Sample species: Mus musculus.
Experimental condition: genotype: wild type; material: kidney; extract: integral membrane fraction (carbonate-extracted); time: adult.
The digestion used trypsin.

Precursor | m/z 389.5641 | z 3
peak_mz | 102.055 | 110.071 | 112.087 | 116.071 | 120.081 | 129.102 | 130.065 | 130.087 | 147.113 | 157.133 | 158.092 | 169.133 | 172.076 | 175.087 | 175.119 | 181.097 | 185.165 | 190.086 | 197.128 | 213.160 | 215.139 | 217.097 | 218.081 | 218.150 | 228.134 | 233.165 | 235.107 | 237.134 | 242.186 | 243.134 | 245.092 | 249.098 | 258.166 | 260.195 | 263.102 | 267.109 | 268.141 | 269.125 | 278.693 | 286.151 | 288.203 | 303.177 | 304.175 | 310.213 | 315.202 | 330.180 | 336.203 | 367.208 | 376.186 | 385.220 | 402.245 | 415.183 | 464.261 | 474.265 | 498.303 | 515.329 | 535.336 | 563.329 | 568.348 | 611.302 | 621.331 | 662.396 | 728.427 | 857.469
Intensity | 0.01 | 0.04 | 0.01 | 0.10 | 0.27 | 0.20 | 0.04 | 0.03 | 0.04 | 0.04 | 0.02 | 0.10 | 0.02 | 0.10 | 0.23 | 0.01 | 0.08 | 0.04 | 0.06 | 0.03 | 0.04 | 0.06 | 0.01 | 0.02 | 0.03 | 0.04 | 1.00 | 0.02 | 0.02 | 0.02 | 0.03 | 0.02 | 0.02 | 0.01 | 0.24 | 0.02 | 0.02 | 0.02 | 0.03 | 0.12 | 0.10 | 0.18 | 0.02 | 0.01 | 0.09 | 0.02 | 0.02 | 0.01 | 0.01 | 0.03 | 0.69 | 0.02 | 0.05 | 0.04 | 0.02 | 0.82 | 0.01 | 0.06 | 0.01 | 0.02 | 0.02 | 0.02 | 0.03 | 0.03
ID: PVIEGDLKPAK
Match confidence: strong
Modified residues: none; Formula: C53H91N13O16; Calculated mass: 1165.6707 Da; Precursor mass error: -0.2 ppm; Intensity explained: 12%; Bonds covered: 8 of 10; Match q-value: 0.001; Source protein: NADH dehydrogenase [ubiquinone] 1 alpha subcomplex subunit 8 (Ndufa8, Q9DCJ5); Location: 152-162; Organism: Mus musculus; Measured neutral mass: 1165.670 Da; Residues the ladder does not order: P1-V2, L7-K8
Interpreted peaks: 102.055 E immonium, 129.102 y1-H2O, 130.087 y1-NH3, 147.113 y1, 169.133 a2, 197.128 b2, 218.150 y2, 278.693 y5++, 310.213 b3, 315.202 y3, 336.203 y6++, 611.302 b6, 728.427 y7, 857.469 y8